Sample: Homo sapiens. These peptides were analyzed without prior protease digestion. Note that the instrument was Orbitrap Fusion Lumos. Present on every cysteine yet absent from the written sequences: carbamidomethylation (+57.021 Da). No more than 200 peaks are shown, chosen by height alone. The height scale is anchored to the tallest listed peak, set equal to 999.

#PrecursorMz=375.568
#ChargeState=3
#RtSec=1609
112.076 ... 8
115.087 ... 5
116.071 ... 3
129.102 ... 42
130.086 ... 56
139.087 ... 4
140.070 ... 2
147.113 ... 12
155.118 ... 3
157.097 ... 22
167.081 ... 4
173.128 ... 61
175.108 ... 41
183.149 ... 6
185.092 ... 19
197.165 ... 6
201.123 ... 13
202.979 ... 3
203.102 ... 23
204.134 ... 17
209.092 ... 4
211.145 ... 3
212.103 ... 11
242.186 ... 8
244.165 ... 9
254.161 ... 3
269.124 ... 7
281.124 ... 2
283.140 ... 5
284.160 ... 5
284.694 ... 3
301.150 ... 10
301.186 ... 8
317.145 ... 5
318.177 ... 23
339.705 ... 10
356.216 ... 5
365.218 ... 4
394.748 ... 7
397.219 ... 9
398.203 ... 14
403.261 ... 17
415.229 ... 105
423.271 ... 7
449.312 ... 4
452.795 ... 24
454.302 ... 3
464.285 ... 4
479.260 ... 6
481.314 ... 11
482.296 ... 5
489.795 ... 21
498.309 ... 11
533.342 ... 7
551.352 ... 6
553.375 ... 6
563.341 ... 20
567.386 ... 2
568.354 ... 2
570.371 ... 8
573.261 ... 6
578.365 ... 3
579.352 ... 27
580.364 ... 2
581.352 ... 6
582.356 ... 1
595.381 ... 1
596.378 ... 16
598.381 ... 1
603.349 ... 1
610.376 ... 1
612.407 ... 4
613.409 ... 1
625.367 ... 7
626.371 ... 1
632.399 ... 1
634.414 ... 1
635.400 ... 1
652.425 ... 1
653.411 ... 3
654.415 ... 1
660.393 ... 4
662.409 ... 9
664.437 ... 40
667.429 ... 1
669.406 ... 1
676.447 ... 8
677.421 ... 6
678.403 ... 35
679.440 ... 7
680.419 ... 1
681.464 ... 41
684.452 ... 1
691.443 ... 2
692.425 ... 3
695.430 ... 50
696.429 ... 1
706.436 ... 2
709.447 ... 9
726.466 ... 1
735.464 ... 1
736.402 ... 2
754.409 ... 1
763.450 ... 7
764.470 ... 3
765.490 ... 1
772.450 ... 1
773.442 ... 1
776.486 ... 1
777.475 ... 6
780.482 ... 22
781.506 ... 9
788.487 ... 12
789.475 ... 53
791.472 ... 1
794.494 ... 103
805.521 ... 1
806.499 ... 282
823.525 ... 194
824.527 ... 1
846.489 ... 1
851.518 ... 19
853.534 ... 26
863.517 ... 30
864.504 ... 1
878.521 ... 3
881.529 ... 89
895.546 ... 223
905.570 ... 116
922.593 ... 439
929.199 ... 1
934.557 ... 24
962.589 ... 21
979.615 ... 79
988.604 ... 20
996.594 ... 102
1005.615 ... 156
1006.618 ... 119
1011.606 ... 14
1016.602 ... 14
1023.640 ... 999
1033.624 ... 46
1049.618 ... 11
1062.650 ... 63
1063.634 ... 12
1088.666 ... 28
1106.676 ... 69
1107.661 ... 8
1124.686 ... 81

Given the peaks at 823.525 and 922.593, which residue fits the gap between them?
Delta = 99.068; match: valine (V) (residue mass 99.068).

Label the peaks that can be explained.
y1-H2O 129.102
y1-NH3 130.086
y1 147.113
internal TV-CO 173.128
a2 175.108
b2-H2O 185.092
internal TV 201.123
b2 203.102
y2 244.165
internal PR 254.161
b3-H2O 284.160
y3 301.186
b6^2 356.216
b9^2 489.795
y5 570.371
internal PRRLG 580.364
internal PRRLGP 677.421
y6-NH3 709.447
y6 726.466
b7-H2O 806.499
y7 823.525
y7 13C 824.527
a8 853.534
b8-H2O 863.517
b8-NH3 864.504
b8 881.529
y8-NH3 905.570
y8 922.593
y9 1023.640
parent 1124.686

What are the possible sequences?
TTVPRRLGPK
Estimated confidence: 99%

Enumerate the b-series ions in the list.
b2, b6, b8 and b9.